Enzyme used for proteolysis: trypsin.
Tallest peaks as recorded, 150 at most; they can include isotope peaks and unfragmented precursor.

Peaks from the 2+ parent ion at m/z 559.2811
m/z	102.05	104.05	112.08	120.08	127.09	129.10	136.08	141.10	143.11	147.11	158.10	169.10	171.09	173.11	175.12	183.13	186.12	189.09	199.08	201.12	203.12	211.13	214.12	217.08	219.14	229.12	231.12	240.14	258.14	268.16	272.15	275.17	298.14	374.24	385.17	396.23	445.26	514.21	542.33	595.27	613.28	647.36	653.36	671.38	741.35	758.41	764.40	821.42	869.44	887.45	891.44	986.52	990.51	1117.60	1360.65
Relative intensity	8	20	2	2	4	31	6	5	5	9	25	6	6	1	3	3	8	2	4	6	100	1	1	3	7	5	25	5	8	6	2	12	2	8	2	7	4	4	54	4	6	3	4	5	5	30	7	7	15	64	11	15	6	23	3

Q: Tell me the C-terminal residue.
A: K = lysine.

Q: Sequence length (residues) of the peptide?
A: Length: 10 residues.

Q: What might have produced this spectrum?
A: MVESEPAVQK
Est. probability: 99%

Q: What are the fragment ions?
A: 275.17: y2; 374.24: y3; 542.33: y5; 671.38: y6; 758.41: y7; 887.45: y8; 986.52: y9; 231.12: b2; 258.14: y2-NH3; 653.36: y6-H2O; 869.44: y8-H2O; 203.12: a2; 169.10: internal-PA; 189.09: internal-ES-CO; 201.12: internal-VE-CO; 217.08: internal-ES; 229.12: internal-VE; 298.14: internal-EPA; 385.17: internal-SEPA; 396.23: internal-PAVQ; 102.05: Imm-E; 104.05: Imm-M

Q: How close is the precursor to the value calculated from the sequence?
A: Taking 559.2815 as the calculated m/z, the error equals -0.8 ppm.

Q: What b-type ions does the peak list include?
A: b2.

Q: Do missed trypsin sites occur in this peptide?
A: It has none.